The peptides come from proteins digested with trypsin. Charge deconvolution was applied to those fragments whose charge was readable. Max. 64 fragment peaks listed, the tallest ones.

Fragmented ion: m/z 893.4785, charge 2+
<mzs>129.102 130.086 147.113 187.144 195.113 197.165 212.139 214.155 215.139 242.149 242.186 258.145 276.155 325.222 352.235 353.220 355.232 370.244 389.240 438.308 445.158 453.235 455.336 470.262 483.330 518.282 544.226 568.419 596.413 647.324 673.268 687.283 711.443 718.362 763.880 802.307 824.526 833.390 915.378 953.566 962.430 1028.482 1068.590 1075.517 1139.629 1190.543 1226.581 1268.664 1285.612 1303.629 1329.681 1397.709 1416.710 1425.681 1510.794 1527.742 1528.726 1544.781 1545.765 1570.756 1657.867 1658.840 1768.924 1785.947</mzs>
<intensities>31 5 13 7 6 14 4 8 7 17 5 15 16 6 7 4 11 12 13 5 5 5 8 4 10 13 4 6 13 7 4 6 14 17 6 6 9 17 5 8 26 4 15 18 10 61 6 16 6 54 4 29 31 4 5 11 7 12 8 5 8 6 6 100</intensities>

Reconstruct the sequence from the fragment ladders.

At charge 2+, a precursor m/z of 893.4785 gives a neutral mass of 1784.942 Da.

y-ion ladder, read starting at the C-terminus, from H2O plus a proton (19.018):
y1 147.113: +128.095 = K
y2 276.155: +129.042 = E
y3 389.240: +113.085 = L/I
y4 518.282: +129.042 = E
y5 647.324: +129.042 = E
y6 718.362: +71.038 = A
y7 833.390: +115.028 = D
y8 962.430: +129.040 = E
y9 1075.517: +113.087 = L/I
y10 1190.543: +115.026 = D
y11 1303.629: +113.086 = L/I
y12 1416.710: +113.081 = L/I
y13 1544.781: +128.071 = Q
y14 1657.867: +113.086 = L/I
Last y ion to MH+: 128.08 = K

b ions read from the N-terminal end; the starting point is a proton (1.007):
b2 242.186: +241.179 = possibly K + L/I
b3 370.244: +128.058 = Q
b4 483.330: +113.086 = L/I
b5 596.413: +113.083 = L/I
b6 711.443: +115.030 = D
b7 824.526: +113.083 = L/I
b8 953.566: +129.040 = E
b9 1068.590: +115.024 = D
b10 1139.629: +71.039 = A
b11 1268.664: +129.035 = E
b12 1397.709: +129.045 = E
b13 1510.794: +113.085 = L/I
End of the b ladder to MH+ - H2O: 257.15 = possibly E + K, or R + T

The sequence assigned to this spectrum is KIQLLDIEDAEEIEK, and its computed mass is 1784.941 Da. These steps cannot tell L from I.

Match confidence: 0.99
Fragment annotation: 147.11 y1; 276.16 y2; 389.24 y3; 518.28 y4; 647.32 y5; 718.36 y6; 833.39 y7; 962.43 y8; 1075.52 y9; 1190.54 y10; 1303.63 y11; 1416.71 y12; 1544.78 y13; 1657.87 y14; 242.19 b2; 370.24 b3; 483.33 b4; 596.41 b5; 711.44 b6; 824.53 b7; 953.57 b8; 1068.59 b9; 1139.63 b10; 1268.66 b11; 1397.71 b12; 1510.79 b13; 129.10 y1-H2O; 130.09 y1-NH3; 258.15 y2-H2O; 1285.61 y11-H2O; 1527.74 y13-NH3; 763.88 y13-H2O(2+); 352.24 b3-H2O; 353.22 b3-NH3; 455.34 a4; 568.42 a5; 1785.95 precursor; 214.16 IQ-CO internal; 242.15 IQ internal; 355.23 IQL internal; 445.16 EDAE internal; 470.26 QLLD internal